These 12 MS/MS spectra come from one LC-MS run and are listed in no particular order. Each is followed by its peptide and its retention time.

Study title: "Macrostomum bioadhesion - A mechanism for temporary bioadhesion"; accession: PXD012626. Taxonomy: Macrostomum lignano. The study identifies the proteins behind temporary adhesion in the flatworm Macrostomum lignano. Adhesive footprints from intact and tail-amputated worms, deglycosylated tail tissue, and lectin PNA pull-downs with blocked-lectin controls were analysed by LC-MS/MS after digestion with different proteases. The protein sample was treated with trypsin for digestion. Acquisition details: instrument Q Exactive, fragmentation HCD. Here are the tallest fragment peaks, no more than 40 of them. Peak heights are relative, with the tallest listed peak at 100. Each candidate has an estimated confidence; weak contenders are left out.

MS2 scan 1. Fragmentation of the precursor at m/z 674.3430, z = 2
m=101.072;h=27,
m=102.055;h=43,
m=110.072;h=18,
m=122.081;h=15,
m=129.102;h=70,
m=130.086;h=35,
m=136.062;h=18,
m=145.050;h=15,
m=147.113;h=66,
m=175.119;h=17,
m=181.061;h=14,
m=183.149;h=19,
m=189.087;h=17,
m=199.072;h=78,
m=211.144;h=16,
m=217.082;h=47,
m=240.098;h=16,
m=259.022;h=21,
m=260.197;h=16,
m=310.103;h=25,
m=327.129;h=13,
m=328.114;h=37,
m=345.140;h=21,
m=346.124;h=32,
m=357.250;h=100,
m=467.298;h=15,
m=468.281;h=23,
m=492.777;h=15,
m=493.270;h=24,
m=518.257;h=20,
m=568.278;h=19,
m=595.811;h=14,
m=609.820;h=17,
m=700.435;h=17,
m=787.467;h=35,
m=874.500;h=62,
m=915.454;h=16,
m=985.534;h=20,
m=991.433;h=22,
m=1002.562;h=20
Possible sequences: {"(ac)-SSEQSSSKQPLK": "firm"}
Identified fragments: [(101.072, "imm(Q)"), (102.055, "a1"), (129.102, "y1-H2O"), (130.086, "y1-NH3"), (147.113, "y1"), (183.149, "internal PL-CO"), (189.087, "a2"), (199.072, "b2-H2O"), (211.144, "internal PL"), (217.082, "b2"), (260.197, "y2"), (327.129, "internal SEQ-H2O"), (328.114, "b3-H2O"), (345.140, "internal SEQ"), (346.124, "b3"), (357.250, "y3"), (467.298, "y4-H2O"), (468.281, "y4-NH3"), (492.777, "y9-H2O 2+"), (493.270, "y9-NH3 2+"), (609.820, "y11 2+"), (700.435, "y6"), (787.467, "y7"), (874.500, "y8"), (985.534, "y9-NH3"), (991.433, "b9"), (1002.562, "y9")]
tR = 17.5 min

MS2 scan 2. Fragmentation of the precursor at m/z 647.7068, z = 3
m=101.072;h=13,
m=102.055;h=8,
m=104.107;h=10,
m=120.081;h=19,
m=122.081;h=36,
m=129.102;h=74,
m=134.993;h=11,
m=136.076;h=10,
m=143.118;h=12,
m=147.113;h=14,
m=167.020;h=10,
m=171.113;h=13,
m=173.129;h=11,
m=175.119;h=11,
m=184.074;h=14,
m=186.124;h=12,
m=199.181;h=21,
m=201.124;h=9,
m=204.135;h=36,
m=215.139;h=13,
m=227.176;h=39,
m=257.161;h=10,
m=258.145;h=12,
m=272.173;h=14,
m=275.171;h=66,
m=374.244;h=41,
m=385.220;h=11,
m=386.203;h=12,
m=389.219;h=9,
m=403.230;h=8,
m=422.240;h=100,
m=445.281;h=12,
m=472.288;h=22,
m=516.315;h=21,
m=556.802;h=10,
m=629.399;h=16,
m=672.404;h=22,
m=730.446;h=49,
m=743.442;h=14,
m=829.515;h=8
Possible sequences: {"LKKELEEQNVTLLQQK": "firm"}
Identified fragments: [(101.072, "imm(Q)"), (102.055, "imm(E)"), (129.102, "y1-H2O"), (147.113, "y1"), (257.161, "y2-H2O"), (258.145, "y2-NH3"), (275.171, "y2"), (385.220, "y3-H2O"), (386.203, "y3-NH3"), (403.230, "y3"), (516.315, "y4"), (556.802, "b9 2+"), (629.399, "y5"), (730.446, "y6"), (829.515, "y7")]
tR = 31.0 min

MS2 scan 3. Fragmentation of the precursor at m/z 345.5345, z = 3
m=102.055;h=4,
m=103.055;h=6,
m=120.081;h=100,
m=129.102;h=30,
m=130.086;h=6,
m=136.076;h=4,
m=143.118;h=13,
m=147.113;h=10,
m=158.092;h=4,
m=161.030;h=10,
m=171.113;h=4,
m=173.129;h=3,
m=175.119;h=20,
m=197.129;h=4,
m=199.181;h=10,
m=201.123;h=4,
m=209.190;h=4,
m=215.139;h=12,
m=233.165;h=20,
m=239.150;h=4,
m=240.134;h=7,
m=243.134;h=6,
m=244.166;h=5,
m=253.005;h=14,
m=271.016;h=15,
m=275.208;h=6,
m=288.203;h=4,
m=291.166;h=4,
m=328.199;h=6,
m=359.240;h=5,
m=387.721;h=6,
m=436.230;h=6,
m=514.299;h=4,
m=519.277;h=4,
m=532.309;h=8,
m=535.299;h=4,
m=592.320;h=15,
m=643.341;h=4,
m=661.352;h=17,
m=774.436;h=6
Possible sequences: {"FILEEQKK": "firm"}
Identified fragments: [(102.055, "imm(E)"), (120.081, "imm(F)"), (129.102, "y1-H2O"), (130.086, "y1-NH3"), (147.113, "y1"), (215.139, "internal LE-CO"), (233.165, "a2"), (243.134, "internal LE"), (275.208, "y2"), (387.721, "y6 2+"), (436.230, "b7-NH3 2+"), (514.299, "y4-H2O"), (532.309, "y4"), (643.341, "y5-H2O"), (661.352, "y5"), (774.436, "y6")]
tR = 27.2 min

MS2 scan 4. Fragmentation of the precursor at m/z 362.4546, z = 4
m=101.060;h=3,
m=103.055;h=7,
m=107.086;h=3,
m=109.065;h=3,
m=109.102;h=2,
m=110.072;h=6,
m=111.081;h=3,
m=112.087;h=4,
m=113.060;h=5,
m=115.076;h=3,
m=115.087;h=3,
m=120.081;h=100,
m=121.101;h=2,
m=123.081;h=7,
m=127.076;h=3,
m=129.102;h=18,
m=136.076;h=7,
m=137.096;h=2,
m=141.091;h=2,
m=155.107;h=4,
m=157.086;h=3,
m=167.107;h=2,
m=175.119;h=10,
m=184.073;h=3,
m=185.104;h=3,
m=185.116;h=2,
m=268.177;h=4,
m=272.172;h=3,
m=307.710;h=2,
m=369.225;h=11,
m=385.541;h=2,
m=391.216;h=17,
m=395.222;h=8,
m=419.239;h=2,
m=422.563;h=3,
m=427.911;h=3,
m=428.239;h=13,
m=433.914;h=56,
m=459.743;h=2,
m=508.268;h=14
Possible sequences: {"FKRPETYRPPR": "firm"}
Identified fragments: [(112.087, "imm(R-NH3)"), (120.081, "imm(F)"), (136.076, "imm(Y)"), (175.119, "y1"), (185.116, "y3 2+"), (272.172, "y2"), (369.225, "y3"), (391.216, "y9 3+"), (395.222, "y6 2+"), (433.914, "y10 3+"), (459.743, "y7 2+"), (508.268, "y8 2+")]
tR = 66.3 min

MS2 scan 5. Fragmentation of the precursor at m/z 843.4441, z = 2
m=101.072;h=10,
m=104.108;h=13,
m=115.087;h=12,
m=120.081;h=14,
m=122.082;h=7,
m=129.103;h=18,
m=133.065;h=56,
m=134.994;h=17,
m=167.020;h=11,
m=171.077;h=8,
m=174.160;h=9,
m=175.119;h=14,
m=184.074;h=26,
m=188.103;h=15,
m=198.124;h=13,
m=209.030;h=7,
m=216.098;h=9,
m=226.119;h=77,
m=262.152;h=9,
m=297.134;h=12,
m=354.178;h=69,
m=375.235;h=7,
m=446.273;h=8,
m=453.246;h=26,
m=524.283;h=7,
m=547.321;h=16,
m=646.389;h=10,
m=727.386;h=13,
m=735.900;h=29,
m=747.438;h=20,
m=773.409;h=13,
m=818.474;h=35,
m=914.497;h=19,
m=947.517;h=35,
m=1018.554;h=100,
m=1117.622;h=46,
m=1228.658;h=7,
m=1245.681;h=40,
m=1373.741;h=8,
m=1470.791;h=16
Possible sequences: {"NTPQQVAEATVTALSR": "firm"}
Identified fragments: [(101.072, "imm(Q)"), (175.119, "y1"), (188.103, "a2"), (198.124, "internal PQ-CO"), (216.098, "b2"), (226.119, "internal PQ"), (262.152, "y2"), (354.178, "internal PQQ"), (375.235, "y3"), (446.273, "y4"), (453.246, "internal PQQV"), (524.283, "internal PQQVA"), (547.321, "y5"), (646.389, "y6"), (727.386, "y14-NH3 2+"), (735.900, "y14 2+"), (747.438, "y7"), (818.474, "y8"), (947.517, "y9"), (1018.554, "y10"), (1117.622, "y11"), (1228.658, "y12-NH3"), (1245.681, "y12"), (1373.741, "y13"), (1470.791, "y14")]
tR = 51.8 min

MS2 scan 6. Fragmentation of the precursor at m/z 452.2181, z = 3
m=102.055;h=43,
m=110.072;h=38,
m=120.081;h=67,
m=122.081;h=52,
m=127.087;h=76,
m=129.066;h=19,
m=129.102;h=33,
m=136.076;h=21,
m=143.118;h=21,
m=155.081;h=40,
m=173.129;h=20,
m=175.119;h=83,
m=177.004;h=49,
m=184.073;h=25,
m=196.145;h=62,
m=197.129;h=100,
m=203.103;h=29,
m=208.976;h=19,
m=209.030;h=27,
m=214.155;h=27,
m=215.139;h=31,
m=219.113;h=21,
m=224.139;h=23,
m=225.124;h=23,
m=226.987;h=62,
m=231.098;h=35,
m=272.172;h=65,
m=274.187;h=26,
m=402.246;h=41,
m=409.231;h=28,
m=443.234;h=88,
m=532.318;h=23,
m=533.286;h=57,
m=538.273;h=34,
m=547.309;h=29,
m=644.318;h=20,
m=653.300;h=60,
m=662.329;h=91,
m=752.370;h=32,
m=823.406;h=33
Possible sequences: {"GPTEFAVDEHPR": "firm"}
Identified fragments: [(102.055, "imm(E)"), (110.072, "imm(H)"), (120.081, "imm(F)"), (127.087, "a2"), (155.081, "b2"), (175.119, "y1"), (272.172, "y2"), (409.231, "y3"), (538.273, "y4"), (653.300, "y5"), (752.370, "y6"), (823.406, "y7")]
tR = 27.9 min

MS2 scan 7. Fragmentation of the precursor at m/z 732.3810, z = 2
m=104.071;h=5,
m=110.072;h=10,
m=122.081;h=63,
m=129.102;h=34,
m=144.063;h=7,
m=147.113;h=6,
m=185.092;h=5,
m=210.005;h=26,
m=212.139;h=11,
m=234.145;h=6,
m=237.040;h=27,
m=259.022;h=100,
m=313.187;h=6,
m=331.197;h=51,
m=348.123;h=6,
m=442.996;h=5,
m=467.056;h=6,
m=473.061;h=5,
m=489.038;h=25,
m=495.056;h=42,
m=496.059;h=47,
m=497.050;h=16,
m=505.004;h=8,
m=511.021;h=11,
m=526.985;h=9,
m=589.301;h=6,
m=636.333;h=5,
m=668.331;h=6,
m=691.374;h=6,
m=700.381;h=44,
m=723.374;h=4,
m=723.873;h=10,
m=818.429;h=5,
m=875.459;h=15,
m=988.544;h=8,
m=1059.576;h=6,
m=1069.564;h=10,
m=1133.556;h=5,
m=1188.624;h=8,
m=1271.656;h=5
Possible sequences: {"KM(ox)EALGSQSGKPSK": "firm"}
Identified fragments: [(129.102, "y1-H2O"), (147.113, "y1"), (212.139, "b2-CH4SO"), (234.145, "y2"), (313.187, "y3-H2O"), (331.197, "y3"), (348.123, "internal M(ox)EA"), (589.301, "b5"), (636.333, "y13-CH4SO 2+"), (668.331, "y13 2+"), (700.381, "prec-CH4SO 2+"), (723.374, "prec-H2O 2+"), (723.873, "prec-NH3 2+"), (818.429, "y8"), (875.459, "y9"), (988.544, "y10"), (1059.576, "y11"), (1069.564, "b11-CH4SO"), (1133.556, "b11"), (1188.624, "y12"), (1271.656, "y13-CH4SO")]
tR = 13.2 min

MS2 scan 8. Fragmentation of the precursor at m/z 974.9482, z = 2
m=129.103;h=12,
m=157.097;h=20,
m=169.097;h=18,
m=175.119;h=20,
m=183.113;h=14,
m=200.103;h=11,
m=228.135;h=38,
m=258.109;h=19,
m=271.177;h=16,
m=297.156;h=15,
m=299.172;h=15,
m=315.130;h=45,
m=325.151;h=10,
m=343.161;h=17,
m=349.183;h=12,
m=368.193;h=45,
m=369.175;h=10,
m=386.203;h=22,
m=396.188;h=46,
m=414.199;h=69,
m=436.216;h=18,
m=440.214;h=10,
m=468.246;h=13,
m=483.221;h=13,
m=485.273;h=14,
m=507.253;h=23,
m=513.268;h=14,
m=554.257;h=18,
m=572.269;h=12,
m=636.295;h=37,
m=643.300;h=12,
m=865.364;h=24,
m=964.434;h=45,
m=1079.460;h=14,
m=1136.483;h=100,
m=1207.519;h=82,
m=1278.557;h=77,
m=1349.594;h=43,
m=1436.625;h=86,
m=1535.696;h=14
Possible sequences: {"VGAADVSAAAGDVNDEASSSR": "firm"}
Identified fragments: [(129.103, "a2"), (157.097, "b2"), (175.119, "y1"), (200.103, "internal GAA"), (228.135, "b3"), (258.109, "internal AAD"), (271.177, "a4"), (299.172, "b4"), (315.130, "internal GAAD"), (343.161, "internal AGDV"), (349.183, "y3"), (386.203, "a5"), (396.188, "b5-H2O"), (414.199, "b5"), (436.216, "y4"), (485.273, "a6"), (507.253, "y5"), (513.268, "b6"), (636.295, "y6"), (865.364, "y8"), (964.434, "y9"), (1079.460, "y10"), (1136.483, "y11"), (1207.519, "y12"), (1278.557, "y13"), (1349.594, "y14"), (1436.625, "y15"), (1535.696, "y16")]
tR = 32.2 min

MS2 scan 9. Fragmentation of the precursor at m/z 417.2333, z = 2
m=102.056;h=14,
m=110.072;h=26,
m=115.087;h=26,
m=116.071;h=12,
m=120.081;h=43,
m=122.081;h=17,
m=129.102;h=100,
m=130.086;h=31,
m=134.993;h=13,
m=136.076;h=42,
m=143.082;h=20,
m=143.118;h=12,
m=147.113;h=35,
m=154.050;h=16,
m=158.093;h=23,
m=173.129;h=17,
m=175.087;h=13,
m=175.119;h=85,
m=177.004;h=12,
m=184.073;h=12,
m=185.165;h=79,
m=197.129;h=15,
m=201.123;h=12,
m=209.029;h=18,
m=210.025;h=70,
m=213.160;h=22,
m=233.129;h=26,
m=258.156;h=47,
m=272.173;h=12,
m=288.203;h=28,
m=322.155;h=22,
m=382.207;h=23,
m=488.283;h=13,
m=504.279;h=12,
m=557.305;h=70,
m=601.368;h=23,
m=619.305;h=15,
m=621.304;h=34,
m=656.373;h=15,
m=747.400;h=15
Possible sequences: {"IVAIDM(ox)R": "good"}
Identified fragments: [(158.093, "y1-NH3"), (175.119, "y1"), (185.165, "a2"), (213.160, "b2"), (258.156, "y2-CH4SO"), (322.155, "y2"), (557.305, "y5-CH4SO"), (621.304, "y5"), (656.373, "y6-CH4SO")]
tR = 25.3 min

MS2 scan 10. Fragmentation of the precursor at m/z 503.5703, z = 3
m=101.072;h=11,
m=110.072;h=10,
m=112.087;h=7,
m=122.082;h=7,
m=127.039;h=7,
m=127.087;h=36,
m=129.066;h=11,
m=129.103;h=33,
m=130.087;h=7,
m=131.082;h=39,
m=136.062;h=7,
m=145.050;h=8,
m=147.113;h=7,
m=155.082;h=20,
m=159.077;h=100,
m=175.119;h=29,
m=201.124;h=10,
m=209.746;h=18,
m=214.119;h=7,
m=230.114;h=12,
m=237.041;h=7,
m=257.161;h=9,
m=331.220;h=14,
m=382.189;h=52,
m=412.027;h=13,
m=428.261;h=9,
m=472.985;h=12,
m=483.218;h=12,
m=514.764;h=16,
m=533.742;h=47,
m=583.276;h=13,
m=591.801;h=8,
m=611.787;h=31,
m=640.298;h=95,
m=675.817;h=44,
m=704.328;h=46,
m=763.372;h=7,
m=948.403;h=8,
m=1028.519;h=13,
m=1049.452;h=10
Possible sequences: {"TGAGGVTSDSESERR": "firm"}
Identified fragments: [(101.072, "internal GA-CO"), (112.087, "imm(R-NH3)"), (129.066, "internal GA"), (131.082, "a2"), (159.077, "b2"), (175.119, "y1"), (201.124, "internal VT"), (214.119, "internal GGV"), (230.114, "b3"), (331.220, "y2"), (382.189, "y6 2+"), (483.218, "y8 2+"), (533.742, "y9 2+"), (583.276, "y10 2+"), (611.787, "y11 2+"), (640.298, "y12 2+"), (675.817, "y13 2+"), (704.328, "y14 2+"), (763.372, "y6"), (948.403, "y8-NH3")]
tR = 15.7 min

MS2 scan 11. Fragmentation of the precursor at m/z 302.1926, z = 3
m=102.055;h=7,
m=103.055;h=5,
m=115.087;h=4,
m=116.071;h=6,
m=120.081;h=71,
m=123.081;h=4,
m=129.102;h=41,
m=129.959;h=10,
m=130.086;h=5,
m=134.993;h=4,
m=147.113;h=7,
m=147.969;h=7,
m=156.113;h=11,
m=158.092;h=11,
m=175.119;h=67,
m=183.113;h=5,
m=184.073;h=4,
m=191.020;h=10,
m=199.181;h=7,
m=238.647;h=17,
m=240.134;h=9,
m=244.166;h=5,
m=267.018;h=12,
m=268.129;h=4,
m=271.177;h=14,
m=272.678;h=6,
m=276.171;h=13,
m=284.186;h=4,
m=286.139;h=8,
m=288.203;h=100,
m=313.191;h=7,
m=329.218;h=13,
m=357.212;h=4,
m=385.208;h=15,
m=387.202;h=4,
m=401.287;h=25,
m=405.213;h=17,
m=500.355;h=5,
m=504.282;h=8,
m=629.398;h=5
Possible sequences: {"FKEVIIR": "firm"}
Identified fragments: [(102.055, "imm(E)"), (120.081, "imm(F)"), (158.092, "y1-NH3"), (175.119, "y1"), (271.177, "y2-NH3"), (276.171, "b2"), (288.203, "y2"), (357.212, "b6-NH3 2+"), (387.202, "b3-H2O"), (401.287, "y3"), (405.213, "b3"), (500.355, "y4"), (504.282, "b4"), (629.398, "y5")]
tR = 29.0 min

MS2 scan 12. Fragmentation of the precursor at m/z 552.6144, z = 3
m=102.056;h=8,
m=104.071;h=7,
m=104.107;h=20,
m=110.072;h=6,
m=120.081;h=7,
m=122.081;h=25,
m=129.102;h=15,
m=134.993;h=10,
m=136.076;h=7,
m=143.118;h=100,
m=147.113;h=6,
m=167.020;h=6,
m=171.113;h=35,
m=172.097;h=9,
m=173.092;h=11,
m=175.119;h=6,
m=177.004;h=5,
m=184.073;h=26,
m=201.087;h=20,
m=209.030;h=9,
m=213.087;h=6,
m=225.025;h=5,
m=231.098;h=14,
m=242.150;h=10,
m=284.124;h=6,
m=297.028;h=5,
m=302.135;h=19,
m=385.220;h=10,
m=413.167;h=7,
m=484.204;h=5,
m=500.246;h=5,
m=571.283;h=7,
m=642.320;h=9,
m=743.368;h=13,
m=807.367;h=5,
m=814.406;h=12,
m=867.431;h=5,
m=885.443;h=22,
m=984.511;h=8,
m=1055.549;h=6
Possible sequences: {"GIAETEAVAATAADHTK": "firm"}
Identified fragments: [(102.056, "imm(E)"), (110.072, "imm(H)"), (129.102, "y1-H2O"), (143.118, "a2"), (147.113, "y1"), (171.113, "b2"), (173.092, "internal AT"), (201.087, "internal AE"), (213.087, "internal ET-H2O"), (231.098, "internal ET"), (242.150, "b3"), (284.124, "internal AET-H2O"), (302.135, "internal AET"), (385.220, "y3"), (500.246, "y4"), (571.283, "y5"), (642.320, "y6"), (743.368, "y7"), (814.406, "y8"), (867.431, "y9-H2O"), (885.443, "y9"), (984.511, "y10"), (1055.549, "y11")]
tR = 32.4 min